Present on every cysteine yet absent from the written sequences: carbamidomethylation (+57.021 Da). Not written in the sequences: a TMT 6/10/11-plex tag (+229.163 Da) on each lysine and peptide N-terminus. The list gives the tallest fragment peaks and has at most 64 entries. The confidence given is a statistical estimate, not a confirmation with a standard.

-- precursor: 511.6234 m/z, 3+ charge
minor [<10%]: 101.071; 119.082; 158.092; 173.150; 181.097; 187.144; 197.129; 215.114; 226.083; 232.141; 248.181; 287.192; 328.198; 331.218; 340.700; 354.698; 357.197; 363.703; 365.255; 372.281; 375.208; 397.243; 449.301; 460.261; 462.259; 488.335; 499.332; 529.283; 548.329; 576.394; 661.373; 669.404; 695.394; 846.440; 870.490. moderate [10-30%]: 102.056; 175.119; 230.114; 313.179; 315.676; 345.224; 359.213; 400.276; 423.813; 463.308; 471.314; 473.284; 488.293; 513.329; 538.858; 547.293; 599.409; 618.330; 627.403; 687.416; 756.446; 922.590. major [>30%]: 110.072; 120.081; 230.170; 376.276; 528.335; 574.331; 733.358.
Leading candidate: ETSADILTQIGR, near certain, 99%
Modified residues: only the fixed ones
Chemical formula: C62[13C]4H114N17[15N]O23
Error: +4.9 ppm
Backbone bonds with an ion: 11 of 11
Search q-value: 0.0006
Protein match: Voltage-gated monoatomic cation channel TMEM109 (Tmem109, Q3UBX0)
Protein positions: 48-59
Organism: Mus musculus
Measured neutral mass: 1531.848 Da
Stretches of unproven order: none
Labelled peaks: immonium Q at 101.07, immonium E at 102.06, y1-NH3 at 158.09, y1 at 175.12, y2-NH3 at 215.11, tag ion at 230.17, y2 at 232.14, y3-NH3 at 328.20, a1 at 331.22, y3 at 345.22, b1 at 359.21, b2 at 460.26, y4 at 473.28, b3-H2O at 529.28, b3 at 547.29, y5 at 574.33, b4 at 618.33, y6-H2O at 669.40, y6 at 687.42, b5 at 733.36, b6 at 846.44

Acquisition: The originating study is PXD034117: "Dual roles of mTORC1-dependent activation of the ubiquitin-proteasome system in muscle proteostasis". The sample is from Mus musculus. The proteins had been digested by trypsin. Mass spectrometer used: Q Exactive HF.